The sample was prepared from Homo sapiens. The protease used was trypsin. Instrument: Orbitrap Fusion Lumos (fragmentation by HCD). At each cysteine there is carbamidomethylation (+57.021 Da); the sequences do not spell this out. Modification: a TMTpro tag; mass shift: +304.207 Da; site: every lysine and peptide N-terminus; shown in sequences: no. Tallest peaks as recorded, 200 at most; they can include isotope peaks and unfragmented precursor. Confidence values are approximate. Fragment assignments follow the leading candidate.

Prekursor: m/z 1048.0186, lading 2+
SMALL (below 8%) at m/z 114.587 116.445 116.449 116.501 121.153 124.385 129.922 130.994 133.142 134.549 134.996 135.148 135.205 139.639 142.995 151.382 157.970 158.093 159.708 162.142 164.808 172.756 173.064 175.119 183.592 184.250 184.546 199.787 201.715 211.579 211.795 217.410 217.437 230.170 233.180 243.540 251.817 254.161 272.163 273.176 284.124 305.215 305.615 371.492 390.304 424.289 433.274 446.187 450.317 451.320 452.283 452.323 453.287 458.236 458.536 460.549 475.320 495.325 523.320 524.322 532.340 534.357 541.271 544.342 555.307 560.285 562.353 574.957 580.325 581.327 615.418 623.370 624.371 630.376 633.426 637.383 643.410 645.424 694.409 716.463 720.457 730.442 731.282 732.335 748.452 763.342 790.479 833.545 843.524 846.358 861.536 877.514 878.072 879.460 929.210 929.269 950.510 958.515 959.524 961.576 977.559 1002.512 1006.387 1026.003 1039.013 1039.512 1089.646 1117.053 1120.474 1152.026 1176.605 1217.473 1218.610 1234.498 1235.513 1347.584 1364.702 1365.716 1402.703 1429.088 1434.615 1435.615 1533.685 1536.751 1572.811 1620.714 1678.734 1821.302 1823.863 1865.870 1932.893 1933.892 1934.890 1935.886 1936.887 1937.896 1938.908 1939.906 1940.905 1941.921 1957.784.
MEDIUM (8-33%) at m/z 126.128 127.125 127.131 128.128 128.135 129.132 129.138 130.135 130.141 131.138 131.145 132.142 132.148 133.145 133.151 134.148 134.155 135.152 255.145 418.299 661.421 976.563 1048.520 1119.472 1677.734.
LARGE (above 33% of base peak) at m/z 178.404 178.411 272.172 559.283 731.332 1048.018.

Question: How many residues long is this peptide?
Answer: Its length is 17 residues.

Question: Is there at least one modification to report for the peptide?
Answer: Negative.

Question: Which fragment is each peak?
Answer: [(175.119, "y1"), (272.172, "y2"), (458.236, "y4"), (559.283, "y5"), (731.332, "y7"), (846.358, "y8"), (1006.387, "y9"), (1119.472, "y10"), (1234.498, "y11"), (1347.584, "y12"), (1434.615, "y13"), (1533.685, "y14"), (1620.714, "y15"), (1677.734, "y16"), (418.299, "b1"), (475.320, "b2"), (562.353, "b3"), (661.421, "b4"), (748.452, "b5"), (861.536, "b6"), (976.563, "b7"), (1089.646, "b8"), (1364.702, "b10"), (1536.751, "b12"), (1823.863, "b15"), (158.093, "y1-NH3"), (254.161, "y2-H2O"), (255.145, "y2-NH3"), (541.271, "y5-H2O"), (1217.473, "y11-NH3"), (544.342, "b3-H2O"), (643.410, "b4-H2O"), (730.442, "b5-H2O"), (843.524, "b6-H2O"), (390.304, "a1"), (534.357, "a3"), (633.426, "a4"), (720.457, "a5"), (833.545, "a6"), (1039.013, "parent-H2O++"), (1048.018, "parent++"), (284.124, "internal GEP"), (305.215, "cleaved tag"), (126.128, "tag reporter"), (127.125, "tag reporter"), (127.131, "tag reporter"), (128.128, "tag reporter"), (128.135, "tag reporter"), (129.132, "tag reporter"), (129.138, "tag reporter"), (130.135, "tag reporter"), (130.141, "tag reporter"), (131.138, "tag reporter"), (131.145, "tag reporter"), (132.142, "tag reporter"), (132.148, "tag reporter"), (133.142, "tag reporter"), (133.145, "tag reporter"), (133.151, "tag reporter"), (134.148, "tag reporter"), (134.155, "tag reporter"), (135.148, "tag reporter"), (135.152, "tag reporter"), (273.176, "y2 13C"), (560.285, "y5 13C"), (732.335, "y7 13C"), (977.559, "b7 13C"), (1039.512, "parent-H2O++ 13C"), (1048.520, "parent++ 13C"), (1120.474, "y10 13C"), (1365.716, "b10 13C"), (1435.615, "y13 13C"), (1678.734, "y16 13C")]

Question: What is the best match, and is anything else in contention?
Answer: LGSVSLDLCDGDTGEPR, 99%

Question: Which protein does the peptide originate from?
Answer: eEF1A lysine and N-terminal methyltransferase (METTL13, Q8N6R0), residues 265 to 281.

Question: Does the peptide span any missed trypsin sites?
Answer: None.